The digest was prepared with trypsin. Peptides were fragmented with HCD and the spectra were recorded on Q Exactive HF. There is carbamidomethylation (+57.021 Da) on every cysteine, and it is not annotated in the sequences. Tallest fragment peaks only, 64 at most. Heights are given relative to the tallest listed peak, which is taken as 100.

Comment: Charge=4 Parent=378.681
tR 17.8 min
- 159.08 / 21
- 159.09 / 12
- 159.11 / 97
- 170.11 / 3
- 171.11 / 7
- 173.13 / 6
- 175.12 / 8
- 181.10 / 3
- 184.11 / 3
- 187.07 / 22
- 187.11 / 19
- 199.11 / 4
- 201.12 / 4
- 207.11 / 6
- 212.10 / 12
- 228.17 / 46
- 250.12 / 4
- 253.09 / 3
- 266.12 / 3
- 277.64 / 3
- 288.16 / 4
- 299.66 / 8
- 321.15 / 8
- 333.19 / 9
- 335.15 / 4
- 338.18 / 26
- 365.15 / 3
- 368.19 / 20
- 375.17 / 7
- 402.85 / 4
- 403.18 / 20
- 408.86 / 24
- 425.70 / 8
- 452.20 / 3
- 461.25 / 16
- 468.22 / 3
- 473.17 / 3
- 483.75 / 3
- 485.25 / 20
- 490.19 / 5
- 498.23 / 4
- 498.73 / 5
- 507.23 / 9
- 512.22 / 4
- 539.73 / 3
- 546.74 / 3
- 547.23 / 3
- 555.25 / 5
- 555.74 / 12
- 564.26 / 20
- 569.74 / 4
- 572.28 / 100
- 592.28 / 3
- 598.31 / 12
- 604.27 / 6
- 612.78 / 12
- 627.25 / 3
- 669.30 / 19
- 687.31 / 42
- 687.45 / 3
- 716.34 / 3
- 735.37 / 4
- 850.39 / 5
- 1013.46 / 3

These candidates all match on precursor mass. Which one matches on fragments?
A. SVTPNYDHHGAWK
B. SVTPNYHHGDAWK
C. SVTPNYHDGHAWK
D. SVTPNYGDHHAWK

A, i.e. SVTPNYDHHGAWK. b and y ions matched in the spectrum: 15 for A, 10 for B, 13 for C and 11 for D.

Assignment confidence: 99%
Marked peaks:
mz,ion
159.11,a2
408.86,y10^3
403.18,HHGA internal
368.19,y6^2
564.26,y9^2
187.11,b2
461.25,y4
612.78,y10^2
598.31,y5
555.74,y9-NH3^2
159.09,imm(W)
212.10,PN internal
333.19,y2
507.23,y8^2
299.66,y5^2
425.70,y7^2
171.11,TP-CO internal
375.17,PNY internal
173.13,VT-CO internal
604.27,y10-NH3^2
490.19,PNYD internal
498.73,y8-H2O^2 M+1
555.25,y9-H2O^2
850.39,y7
735.37,y6
498.23,y8-H2O^2
199.11,TP internal
201.12,VT internal
288.16,b3
627.25,PNYDH internal
266.12,HGA internal
184.11,PN-CO internal
1013.46,y8
181.10,TP-H2O internal
452.20,HGAW internal
253.09,DH internal